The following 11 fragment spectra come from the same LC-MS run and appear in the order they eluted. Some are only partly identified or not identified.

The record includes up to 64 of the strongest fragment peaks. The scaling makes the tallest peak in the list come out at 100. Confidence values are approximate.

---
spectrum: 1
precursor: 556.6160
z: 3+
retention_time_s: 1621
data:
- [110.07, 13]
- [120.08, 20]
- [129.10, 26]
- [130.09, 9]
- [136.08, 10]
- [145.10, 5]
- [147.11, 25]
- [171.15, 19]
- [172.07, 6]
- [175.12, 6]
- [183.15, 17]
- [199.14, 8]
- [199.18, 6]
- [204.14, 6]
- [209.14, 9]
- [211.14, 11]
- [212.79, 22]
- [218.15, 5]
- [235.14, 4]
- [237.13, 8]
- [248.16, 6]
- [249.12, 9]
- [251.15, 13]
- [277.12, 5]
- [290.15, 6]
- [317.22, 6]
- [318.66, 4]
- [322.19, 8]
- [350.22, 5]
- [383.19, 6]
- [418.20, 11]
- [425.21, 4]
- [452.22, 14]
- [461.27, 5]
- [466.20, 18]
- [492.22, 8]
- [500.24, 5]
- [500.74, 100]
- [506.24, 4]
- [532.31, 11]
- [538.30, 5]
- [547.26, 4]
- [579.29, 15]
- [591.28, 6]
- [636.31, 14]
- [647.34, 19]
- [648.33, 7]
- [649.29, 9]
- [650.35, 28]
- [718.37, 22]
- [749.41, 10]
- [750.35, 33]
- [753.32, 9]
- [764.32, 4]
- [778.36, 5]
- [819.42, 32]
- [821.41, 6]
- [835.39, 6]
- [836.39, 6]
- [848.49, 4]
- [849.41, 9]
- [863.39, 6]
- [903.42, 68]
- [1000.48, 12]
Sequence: HVGD[Carbamidomethyl]LGNVTADASGVAK
Reliability: weak
Runners-up: H[Carbamidomethyl]VGDLGNVTADASGVAK [very weak]; [Carbamidomethyl]-HVGDLGNVTADASGVAK [very weak]
Peak assignments, taking the likeliest candidate: 750.35 b7 | 819.42 y9 | 129.10 y1-H2O | 147.11 y1 | 718.37 y8 | 647.34 y7 | 466.20 b4 | 579.29 b5 | 636.31 b6 | 110.07 immonium H | 532.31 y6 | 209.14 a2 | 130.09 y1-NH3 | 237.13 b2 | 317.22 y3 | 290.15 b5^2 | 218.15 y2 | 461.27 y5 | 318.66 b6^2 | 425.21 b8^2

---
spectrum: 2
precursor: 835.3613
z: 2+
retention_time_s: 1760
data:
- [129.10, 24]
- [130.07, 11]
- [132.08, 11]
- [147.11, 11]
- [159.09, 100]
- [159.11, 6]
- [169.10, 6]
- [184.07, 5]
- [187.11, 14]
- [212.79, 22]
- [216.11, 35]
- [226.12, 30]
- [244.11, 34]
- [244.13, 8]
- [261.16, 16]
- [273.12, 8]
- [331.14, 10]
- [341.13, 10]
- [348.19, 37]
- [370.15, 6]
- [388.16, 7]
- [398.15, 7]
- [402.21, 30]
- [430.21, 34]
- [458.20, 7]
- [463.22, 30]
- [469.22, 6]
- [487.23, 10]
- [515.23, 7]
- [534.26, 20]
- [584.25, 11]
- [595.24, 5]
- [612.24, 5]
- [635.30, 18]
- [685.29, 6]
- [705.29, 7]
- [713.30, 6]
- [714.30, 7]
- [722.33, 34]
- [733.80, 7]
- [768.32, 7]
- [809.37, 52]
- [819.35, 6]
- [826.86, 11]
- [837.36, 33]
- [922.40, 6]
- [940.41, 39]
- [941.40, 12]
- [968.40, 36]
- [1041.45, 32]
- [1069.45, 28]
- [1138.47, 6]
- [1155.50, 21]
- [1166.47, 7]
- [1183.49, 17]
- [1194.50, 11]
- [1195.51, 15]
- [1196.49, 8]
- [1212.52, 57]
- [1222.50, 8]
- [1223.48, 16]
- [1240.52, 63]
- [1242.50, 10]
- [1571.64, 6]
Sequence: VSGWGNTMS[Formyl]STADSNK
Reliability: moderate
Runners-up: VSGWGNT[Formyl]MSSTADSNK [very weak]
Peak assignments, taking the likeliest candidate: 159.09 immonium W | 1240.52 y12 | 348.19 y3 | 968.40 y9 | 216.11 internal GW-CO | 722.33 y7 | 244.11 internal GW | 430.21 b4 | 837.36 y8 | 463.22 y4 | 402.21 a4 | 226.12 b3-H2O | 1069.45 y10 | 129.10 y1-H2O | 534.26 y5 | 635.30 y6 | 1183.49 y11 | 1223.48 y12-NH3 | 261.16 y2 | 187.11 b2 | 147.11 y1 | 584.25 b6-NH3 | 331.14 internal SGW | 487.23 b5 | 273.12 internal GNT | 1222.50 y12-H2O | 244.13 b3 | 1166.47 y11-NH3 | 733.80 y14-NH3^2 | 388.16 internal SGWG | 819.35 y8-H2O | 159.11 a2 | 685.29 b7-NH3 | 169.10 b2-H2O | 469.22 b5-H2O | 612.24 y12-NH3^2

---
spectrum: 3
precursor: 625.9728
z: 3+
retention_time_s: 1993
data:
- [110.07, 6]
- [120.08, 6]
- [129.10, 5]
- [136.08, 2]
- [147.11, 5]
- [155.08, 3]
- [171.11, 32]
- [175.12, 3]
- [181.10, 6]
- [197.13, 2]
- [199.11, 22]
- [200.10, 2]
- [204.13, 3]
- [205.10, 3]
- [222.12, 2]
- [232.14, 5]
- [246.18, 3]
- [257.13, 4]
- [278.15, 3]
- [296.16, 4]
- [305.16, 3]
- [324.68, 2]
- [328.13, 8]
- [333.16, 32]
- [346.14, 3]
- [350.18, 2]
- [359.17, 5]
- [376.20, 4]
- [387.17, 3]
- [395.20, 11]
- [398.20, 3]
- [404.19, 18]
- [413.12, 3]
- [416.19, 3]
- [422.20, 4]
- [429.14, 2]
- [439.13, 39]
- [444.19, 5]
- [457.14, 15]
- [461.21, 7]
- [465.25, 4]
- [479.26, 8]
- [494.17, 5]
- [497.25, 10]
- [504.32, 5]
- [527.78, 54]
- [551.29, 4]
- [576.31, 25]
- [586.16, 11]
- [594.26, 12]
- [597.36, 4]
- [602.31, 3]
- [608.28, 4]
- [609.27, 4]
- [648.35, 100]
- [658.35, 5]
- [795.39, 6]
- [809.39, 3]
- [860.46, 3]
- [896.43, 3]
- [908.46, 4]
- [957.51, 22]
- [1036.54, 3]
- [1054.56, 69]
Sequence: unassigned

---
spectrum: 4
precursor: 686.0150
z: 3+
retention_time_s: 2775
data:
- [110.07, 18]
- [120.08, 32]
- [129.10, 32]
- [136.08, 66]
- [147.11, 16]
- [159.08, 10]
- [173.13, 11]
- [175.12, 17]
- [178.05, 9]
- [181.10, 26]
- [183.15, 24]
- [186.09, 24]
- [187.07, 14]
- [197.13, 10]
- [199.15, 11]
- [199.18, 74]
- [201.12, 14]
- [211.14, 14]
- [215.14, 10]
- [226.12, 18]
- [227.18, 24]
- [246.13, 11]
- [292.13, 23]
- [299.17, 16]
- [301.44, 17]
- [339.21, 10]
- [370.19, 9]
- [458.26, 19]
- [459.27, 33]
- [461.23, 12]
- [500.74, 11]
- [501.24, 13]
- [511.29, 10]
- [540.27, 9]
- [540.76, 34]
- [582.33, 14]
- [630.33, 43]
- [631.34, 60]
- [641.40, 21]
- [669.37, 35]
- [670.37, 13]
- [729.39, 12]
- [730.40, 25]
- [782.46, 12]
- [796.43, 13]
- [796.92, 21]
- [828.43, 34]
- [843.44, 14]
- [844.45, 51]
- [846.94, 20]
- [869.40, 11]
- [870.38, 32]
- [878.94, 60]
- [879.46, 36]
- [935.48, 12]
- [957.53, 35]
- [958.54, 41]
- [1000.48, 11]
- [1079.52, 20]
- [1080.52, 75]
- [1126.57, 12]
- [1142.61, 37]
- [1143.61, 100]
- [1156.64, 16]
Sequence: ADLTGM[Oxidation]TGHGGLFLSAVAH[Carbamidomethyl]K
Reliability: weak
Peak assignments: 878.94 y17^2 | 669.37 y6 | 828.43 y16^2 | 120.08 immonium F | 129.10 y1-H2O | 846.94 y17-CH4SO^2 | 110.07 immonium H | 147.11 y1 | 1156.64 y11 | 187.07 b2 | 582.33 y5 | 935.48 y18^2 | 782.46 y7 | 159.08 a2 | 511.29 y4

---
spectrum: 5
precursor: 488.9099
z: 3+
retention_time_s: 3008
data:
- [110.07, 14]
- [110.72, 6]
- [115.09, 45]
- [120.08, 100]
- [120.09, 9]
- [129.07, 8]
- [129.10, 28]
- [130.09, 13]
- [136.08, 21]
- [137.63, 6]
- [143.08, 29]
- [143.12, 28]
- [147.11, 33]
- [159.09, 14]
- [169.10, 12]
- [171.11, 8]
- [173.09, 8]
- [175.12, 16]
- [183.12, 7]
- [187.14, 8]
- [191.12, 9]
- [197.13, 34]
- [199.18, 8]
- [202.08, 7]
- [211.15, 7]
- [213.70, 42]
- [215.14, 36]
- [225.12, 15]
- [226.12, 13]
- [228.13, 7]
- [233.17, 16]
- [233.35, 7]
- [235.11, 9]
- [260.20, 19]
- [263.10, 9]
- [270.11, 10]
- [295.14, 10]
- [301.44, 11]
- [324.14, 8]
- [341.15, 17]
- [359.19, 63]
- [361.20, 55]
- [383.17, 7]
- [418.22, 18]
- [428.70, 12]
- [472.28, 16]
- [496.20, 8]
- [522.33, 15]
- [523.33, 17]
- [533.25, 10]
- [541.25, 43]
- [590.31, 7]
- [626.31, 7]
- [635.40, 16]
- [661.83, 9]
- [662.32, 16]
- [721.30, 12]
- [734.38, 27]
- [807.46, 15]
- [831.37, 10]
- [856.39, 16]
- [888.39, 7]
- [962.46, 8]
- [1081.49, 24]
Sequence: AAAGLPQH[Carbamidomethyl]WDWR
Reliability: weak
Runners-up: AAAGLPQHWD[Carbamidomethyl]WR [very weak]
Peak assignments, taking the likeliest candidate: 361.20 y2 | 115.09 a2 | 541.25 y7^2 | 143.08 b2 | 1081.49 y7 | 856.39 y5 | 662.32 y4 | 175.12 y1 | 159.09 immonium W | 110.07 immonium H | 721.30 internal PQH[Carbamidomethyl]WD | 428.70 y5^2 | 661.83 y10^2 | 626.31 y9^2

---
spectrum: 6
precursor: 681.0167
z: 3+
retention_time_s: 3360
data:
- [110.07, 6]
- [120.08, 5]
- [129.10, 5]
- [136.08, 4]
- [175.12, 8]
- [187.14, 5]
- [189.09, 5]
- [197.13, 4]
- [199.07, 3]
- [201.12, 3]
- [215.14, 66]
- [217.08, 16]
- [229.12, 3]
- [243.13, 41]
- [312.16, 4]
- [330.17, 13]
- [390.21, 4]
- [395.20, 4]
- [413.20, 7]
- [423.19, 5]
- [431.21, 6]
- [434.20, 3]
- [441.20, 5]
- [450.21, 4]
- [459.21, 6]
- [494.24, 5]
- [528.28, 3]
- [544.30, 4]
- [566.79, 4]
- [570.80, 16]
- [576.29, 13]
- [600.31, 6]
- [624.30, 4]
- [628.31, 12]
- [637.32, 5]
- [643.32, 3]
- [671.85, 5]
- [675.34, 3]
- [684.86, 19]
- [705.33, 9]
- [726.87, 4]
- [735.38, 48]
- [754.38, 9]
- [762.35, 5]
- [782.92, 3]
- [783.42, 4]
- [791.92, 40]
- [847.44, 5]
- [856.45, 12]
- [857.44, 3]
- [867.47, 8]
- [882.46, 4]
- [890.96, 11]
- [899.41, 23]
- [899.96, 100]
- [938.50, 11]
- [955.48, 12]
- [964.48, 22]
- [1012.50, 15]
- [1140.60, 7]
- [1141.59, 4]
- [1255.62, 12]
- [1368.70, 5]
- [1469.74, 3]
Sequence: LESELTIDKLH[Carbamidomethyl]EWTNR
Reliability: moderate
Runners-up: LESELTIDKLHE[Carbamidomethyl]WTNR [very weak]
Peak assignments, taking the likeliest candidate: 899.96 y14^2 | 215.14 a2 | 735.38 y11^2 | 243.13 b2 | 791.92 y12^2 | 899.41 y6 | 964.48 y15^2 | 684.86 y10^2 | 570.80 y8^2 | 217.08 internal ES | 1012.50 y7 | 330.17 b3 | 576.29 y4 | 1255.62 y9 | 628.31 y9^2 | 856.45 y13^2 | 955.48 y15-H2O^2 | 890.96 y14-H2O^2 | 705.33 y5 | 175.12 y1 | 1140.60 y8 | 431.21 a4 | 600.31 y14^3 | 110.07 immonium H | 459.21 b4 | 847.44 y13-H2O^2 | 189.09 internal ES-CO | 441.20 b4-H2O | 1368.70 y10 | 312.16 b3-H2O | 783.42 y12-NH3^2 | 390.21 y3 | 726.87 y11-NH3^2 | 450.21 y6^2 | 675.34 prec-NH3^3 | 1469.74 y11 | 199.07 internal ES-H2O | 201.12 internal ID-CO | 782.92 y12-H2O^2 | 229.12 internal ID | 643.32 y15^3

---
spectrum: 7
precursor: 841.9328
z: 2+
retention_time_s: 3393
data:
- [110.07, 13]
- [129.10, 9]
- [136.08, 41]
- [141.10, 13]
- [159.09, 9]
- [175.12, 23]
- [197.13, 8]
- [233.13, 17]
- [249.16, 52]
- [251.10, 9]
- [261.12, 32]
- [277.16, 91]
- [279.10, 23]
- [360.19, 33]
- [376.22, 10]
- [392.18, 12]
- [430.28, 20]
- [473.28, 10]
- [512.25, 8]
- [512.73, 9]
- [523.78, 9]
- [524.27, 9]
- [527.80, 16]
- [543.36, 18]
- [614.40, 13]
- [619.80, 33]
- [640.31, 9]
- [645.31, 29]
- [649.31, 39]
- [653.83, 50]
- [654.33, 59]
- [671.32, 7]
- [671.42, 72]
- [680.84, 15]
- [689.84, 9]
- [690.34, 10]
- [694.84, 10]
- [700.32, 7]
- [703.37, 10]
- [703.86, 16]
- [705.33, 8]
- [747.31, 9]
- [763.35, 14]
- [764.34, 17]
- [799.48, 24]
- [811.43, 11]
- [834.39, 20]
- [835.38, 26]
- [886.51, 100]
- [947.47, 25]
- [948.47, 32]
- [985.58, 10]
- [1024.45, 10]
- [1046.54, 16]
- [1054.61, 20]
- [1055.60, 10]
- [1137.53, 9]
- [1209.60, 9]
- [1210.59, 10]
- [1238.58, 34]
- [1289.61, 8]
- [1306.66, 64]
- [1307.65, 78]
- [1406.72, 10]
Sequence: IYVPYVIAN[Deamidated]HYSSR
Reliability: strong
Formula: C79H115N19O22 | Matched intensity: 48%
Peak assignments: 277.16 b2 | 1307.65 y11 | 654.33 y11^2 | 249.16 a2 | 136.08 immonium Y | 649.31 y5 | 360.19 internal YVP | 948.47 y8 | 261.12 internal PY | 645.31 y11-H2O^2 | 835.38 y7 | 175.12 y1 | 764.34 y6 | 233.13 internal PY-CO | 703.86 y12^2 | 110.07 immonium H | 376.22 b3 | 1406.72 y12 | 1210.59 y10 | 473.28 b4 | 694.84 y12-H2O^2 | 251.10 internal YS | 524.27 y9^2 | 747.31 y6-NH3 | 197.13 internal VP | 1289.61 y11-H2O | 512.25 y4

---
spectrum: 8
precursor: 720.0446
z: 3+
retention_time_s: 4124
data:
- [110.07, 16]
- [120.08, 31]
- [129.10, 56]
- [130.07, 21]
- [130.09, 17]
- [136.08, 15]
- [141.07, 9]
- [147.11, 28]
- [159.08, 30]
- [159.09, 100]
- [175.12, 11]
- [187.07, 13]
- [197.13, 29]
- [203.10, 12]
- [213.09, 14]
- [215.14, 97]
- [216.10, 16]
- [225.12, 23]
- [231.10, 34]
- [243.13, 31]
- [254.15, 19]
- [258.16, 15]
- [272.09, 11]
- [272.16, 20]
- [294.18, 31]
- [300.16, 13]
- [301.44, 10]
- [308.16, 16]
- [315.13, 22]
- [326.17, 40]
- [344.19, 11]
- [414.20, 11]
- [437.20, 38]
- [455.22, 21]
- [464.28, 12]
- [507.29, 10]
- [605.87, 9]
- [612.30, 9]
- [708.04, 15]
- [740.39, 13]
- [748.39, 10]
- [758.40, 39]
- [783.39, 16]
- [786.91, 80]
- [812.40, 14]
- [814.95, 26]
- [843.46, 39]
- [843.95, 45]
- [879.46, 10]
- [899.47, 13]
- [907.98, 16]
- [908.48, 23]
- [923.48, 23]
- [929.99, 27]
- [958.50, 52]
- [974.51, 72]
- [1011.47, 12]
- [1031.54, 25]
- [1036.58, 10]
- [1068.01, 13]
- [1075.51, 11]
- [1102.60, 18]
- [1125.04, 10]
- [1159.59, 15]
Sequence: ELTELGE[Carbamidomethyl]QVKPHFEGIFK
Reliability: moderate
Peak assignments: 215.14 a2 | 786.91 y13^2 | 974.51 y8 | 129.10 y1-H2O | 958.50 y16^2 | 843.95 y14^2 13C | 326.17 b3-H2O | 758.40 y12^2 | 843.46 y14^2 | 231.10 internal TE | 243.13 b2 | 294.18 y2 | 120.08 immonium F | 159.08 internal EG-CO | 147.11 y1 | 225.12 b2-H2O | 908.48 y15^2 13C | 315.13 internal E[Carbamidomethyl]Q | 455.22 b4-H2O | 1102.60 y9 | 130.09 y1-NH3 | 907.98 y15^2 | 110.07 immonium H | 213.09 internal TE-H2O | 300.16 internal ELG | 187.07 internal EG | 899.47 y15-NH3^2 | 464.28 y4 | 203.10 internal TE-CO | 414.20 internal E[Carbamidomethyl]QV | 344.19 b3

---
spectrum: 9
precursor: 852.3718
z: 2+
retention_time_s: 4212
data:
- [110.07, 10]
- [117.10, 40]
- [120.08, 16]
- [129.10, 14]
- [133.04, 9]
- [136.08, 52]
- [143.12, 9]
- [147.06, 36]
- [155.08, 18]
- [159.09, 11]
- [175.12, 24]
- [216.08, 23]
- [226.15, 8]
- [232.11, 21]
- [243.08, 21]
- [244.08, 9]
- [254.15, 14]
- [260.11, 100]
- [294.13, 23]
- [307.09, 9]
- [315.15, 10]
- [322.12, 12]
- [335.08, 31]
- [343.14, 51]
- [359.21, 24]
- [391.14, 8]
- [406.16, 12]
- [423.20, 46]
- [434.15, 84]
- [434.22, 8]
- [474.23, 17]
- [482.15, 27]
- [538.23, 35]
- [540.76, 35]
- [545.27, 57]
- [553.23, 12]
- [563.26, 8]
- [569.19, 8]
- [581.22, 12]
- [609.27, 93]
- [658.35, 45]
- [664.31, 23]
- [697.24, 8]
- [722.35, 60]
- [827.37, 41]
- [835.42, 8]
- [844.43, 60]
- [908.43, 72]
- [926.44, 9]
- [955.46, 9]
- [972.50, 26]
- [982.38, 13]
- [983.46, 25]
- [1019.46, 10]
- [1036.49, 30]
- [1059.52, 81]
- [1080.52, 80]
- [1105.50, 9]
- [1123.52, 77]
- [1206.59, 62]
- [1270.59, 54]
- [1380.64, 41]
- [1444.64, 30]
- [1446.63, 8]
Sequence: unknown

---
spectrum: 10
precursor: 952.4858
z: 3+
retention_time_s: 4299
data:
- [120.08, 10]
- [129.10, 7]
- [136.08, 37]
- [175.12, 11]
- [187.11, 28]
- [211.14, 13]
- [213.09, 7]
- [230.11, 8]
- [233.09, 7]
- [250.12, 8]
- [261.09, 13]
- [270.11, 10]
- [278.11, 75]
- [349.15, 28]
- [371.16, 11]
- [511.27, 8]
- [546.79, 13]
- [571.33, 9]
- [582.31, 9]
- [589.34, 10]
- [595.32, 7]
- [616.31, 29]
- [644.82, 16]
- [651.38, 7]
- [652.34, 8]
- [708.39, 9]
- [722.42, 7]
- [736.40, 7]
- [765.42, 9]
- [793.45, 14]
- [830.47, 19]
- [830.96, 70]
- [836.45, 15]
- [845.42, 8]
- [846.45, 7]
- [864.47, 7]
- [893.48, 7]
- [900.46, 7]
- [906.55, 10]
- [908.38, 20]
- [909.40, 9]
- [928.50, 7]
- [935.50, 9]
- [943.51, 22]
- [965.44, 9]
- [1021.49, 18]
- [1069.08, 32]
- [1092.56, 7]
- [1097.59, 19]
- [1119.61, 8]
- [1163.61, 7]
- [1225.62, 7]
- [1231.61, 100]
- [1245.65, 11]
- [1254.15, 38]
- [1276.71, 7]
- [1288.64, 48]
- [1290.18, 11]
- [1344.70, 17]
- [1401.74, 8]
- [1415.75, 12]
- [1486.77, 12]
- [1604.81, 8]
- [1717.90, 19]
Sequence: YNAPD[Carbamidomethyl]TPALLQQAALPLLTNDDC[Carbamidomethyl]KR
Reliability: moderate
Peak assignments: 1231.61 y10 | 278.11 b2 | 1254.15 y22^2 | 136.08 immonium Y | 1069.08 y19^2 | 616.31 y10^2 | 349.15 b3 | 908.38 y7 | 1344.70 y11 | 211.14 internal LP | 261.09 b2-NH3 | 1486.77 y13 | 1415.75 y12 | 371.16 internal PD[Carbamidomethyl]T | 1245.65 y22-NH3^2 | 175.12 y1 | 270.11 internal PD[Carbamidomethyl] | 1119.61 y20^2 | 250.12 a2 | 928.50 y16^2 | 651.38 internal PALLQQ

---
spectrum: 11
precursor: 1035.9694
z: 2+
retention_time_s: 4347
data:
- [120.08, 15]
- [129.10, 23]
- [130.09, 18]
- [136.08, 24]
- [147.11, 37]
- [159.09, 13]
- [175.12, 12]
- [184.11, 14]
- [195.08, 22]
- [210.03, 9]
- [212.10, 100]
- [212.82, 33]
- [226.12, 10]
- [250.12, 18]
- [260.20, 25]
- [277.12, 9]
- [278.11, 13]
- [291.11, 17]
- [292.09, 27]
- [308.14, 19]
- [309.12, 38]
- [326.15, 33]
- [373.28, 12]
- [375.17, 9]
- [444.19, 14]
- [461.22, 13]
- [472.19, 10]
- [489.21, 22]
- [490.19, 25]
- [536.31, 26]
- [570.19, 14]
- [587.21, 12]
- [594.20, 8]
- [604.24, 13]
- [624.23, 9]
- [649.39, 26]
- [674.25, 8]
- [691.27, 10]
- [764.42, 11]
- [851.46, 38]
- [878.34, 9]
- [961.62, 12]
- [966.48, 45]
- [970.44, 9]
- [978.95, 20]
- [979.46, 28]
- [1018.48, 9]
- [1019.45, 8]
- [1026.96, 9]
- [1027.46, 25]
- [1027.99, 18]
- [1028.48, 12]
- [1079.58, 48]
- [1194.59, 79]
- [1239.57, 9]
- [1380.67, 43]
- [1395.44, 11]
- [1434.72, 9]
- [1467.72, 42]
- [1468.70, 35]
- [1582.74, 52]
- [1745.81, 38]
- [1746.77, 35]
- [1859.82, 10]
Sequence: NPNYDSWDLDSDIM[Dioxidation]LIK
Reliability: strong
Formula: C90H135N21O33S | Matched intensity: 76%
Peak assignments: 212.10 b2 | 1194.59 y10 | 1582.74 y13 | 1079.58 y9 | 966.48 y8 | 1380.67 y11 | 1467.72 y12 | 851.46 y7 | 309.12 b3-NH3 | 1745.81 y14 | 147.11 y1 | 326.15 b3 | 979.46 y16^2 13C | 649.39 y5 | 536.31 y4 | 260.20 y2 | 1027.46 prec-NH3^2 | 490.19 internal PNYD | 136.08 immonium Y | 129.10 y1-H2O | 489.21 b4 | 195.08 b2-NH3 | 978.95 y16^2 | 308.14 b3-H2O | 250.12 internal NY-CO | 130.09 y1-NH3 | 184.11 a2 | 604.24 b5 | 159.09 immonium W | 461.22 a4 | 278.11 internal NY | 587.21 b5-NH3 | 373.28 y3 | 764.42 y6 | 691.27 b6 | 1859.82 y15 | 472.19 b4-NH3 | 970.44 y16-NH3^2 | 1026.96 prec-H2O^2 | 277.12 internal IM[Dioxidation] | 674.25 b6-NH3

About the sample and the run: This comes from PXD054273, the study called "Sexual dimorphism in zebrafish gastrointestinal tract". The sample derives from Danio rerio. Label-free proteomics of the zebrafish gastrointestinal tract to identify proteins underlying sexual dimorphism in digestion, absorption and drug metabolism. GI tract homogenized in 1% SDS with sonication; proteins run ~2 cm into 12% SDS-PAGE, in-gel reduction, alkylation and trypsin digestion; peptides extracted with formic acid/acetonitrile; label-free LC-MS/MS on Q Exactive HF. Recorded for this sample: material: gastrointestinal tract. Digested with trypsin. The instrument in this experiment was Q Exactive HF; ions were fragmented by HCD.